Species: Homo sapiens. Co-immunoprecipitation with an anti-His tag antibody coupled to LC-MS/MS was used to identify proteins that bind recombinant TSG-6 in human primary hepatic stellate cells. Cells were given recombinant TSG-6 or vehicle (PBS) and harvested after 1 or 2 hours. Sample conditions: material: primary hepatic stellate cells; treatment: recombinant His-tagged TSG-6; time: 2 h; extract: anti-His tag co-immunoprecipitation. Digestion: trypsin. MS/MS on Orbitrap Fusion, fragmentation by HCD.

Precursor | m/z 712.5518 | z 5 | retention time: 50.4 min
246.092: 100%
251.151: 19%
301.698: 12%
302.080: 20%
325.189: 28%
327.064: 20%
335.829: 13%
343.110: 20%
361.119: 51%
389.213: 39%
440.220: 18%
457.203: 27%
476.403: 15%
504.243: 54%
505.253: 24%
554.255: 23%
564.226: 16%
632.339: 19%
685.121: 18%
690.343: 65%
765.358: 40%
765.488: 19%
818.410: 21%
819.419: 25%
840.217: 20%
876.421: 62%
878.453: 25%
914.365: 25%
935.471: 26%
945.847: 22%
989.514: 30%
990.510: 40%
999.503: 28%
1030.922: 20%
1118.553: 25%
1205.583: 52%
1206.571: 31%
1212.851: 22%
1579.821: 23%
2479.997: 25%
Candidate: NMDPLNDNIATLLHQSSDKFVSELWK(cm)DVDR (prob. 40%)
Annotation: b2+ = 246.092, y5+ = 690.343, y6+ = 876.421, y4+ = 504.243, y9+ = 1205.583, b3+ = 361.119, y3+ = 389.213, y7+ = 989.514, internal-PLN = 325.189, internal-LNDN = 457.203, y8+ = 1118.553, b8+ = 914.365, internal-PLNDN = 554.255, y12+ = 1579.821, b3-H2O+ = 343.110, internal-LH = 251.151